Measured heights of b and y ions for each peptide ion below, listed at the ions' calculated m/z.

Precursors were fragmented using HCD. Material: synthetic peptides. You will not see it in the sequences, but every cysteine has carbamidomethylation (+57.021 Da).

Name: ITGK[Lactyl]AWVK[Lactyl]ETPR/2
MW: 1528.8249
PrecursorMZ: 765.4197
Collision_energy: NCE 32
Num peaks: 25
175.119 39 y1
215.139 34 b2
272.172 47 y2
373.219 27 y3
472.277 8 b4
502.262 25 y4
514.792 1 b8++
529.785 4 y8++
543.314 11 b5
579.314 2 b9++
629.838 4 b10++
629.843 4 y9++
702.378 64 y5
708.878 3 y11++
729.393 9 b6
801.446 46 y6
828.461 6 b7
987.526 100 y7
1028.578 3 b8
1058.563 98 y8
1157.620 2 b9
1258.668 4 b10
1258.679 4 y9
1315.700 43 y10
1416.748 5 y11

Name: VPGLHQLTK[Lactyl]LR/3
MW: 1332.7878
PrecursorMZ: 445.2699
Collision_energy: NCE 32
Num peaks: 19
175.119 29 y1
197.128 12 b2
252.650 4 b5++
254.150 1 b3
288.203 24 y2
295.187 6 y4++
316.679 3 b6++
373.221 2 b7++
484.288 29 y7++
488.319 19 y3
504.293 4 b5
540.830 4 y8++
569.341 28 y9++
589.367 46 y4
617.867 100 y10++
632.352 1 b6
702.451 35 y5
830.509 28 y6
967.568 4 y7

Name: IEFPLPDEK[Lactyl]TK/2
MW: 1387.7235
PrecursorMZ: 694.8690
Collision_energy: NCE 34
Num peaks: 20
147.113 6 y1
243.134 67 b2
248.160 2 y2
390.202 4 b3
395.203 10 y6++
448.277 8 y3
451.745 3 y7++
487.255 2 b4
500.271 6 y8++
571.292 6 b9++
573.806 8 y9++
577.319 11 y4
600.339 1 b5
692.346 4 y5
789.399 100 y6
902.483 16 y7
999.536 53 y8
1141.578 6 b9
1146.604 14 y9
1275.647 1 y10

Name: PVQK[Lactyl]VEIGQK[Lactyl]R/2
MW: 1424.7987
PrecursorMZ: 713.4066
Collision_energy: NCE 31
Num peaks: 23
175.119 22 y1
197.128 51 b2
325.187 65 b3
375.235 7 y2
377.211 3 b6++
433.753 2 b7++
503.294 5 y3
525.303 52 b4
551.317 3 y8++
560.315 62 y4
615.346 3 y9++
624.372 20 b5
664.880 6 y10++
673.399 56 y5
753.414 10 b6
802.442 100 y6
866.498 7 b7
901.510 81 y7
923.520 3 b8
1051.578 1 b9
1101.626 64 y8
1229.685 32 y9
1328.753 4 y10

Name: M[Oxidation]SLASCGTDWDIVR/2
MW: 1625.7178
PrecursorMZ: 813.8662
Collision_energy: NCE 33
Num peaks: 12
175.119 40 y1
235.075 92 b2
274.187 11 y2
348.159 100 b3
387.271 40 y3
419.196 15 b4
502.298 16 y4
506.228 2 b5
688.378 63 y5
803.405 19 y6
904.452 18 y7
961.474 73 y8